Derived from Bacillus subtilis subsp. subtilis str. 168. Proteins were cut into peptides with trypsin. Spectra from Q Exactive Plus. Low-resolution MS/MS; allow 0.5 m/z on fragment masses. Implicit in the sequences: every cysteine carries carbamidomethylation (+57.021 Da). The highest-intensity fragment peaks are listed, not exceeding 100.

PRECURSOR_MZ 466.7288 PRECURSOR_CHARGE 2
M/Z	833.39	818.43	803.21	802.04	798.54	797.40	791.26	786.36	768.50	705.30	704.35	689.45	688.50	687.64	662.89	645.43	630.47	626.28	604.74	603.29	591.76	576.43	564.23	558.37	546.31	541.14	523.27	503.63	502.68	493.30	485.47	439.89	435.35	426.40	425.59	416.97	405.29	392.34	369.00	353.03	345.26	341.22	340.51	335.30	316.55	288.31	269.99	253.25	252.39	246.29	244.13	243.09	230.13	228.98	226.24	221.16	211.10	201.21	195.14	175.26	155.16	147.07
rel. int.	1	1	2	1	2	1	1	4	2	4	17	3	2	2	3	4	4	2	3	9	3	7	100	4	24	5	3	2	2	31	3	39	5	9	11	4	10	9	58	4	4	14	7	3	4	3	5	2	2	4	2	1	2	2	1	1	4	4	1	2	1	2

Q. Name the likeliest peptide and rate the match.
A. {"(-17.03)-QSAVATNMK": 0.99}

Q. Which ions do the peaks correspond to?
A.
- 269.99: b3
- 341.22: a4
- 369.00: b4
- 392.34: y3
- 439.89: b5
- 493.30: y4
- 523.27: b6-H2O
- 541.14: b6
- 546.31: y5-H2O
- 564.23: y5
- 786.36: b8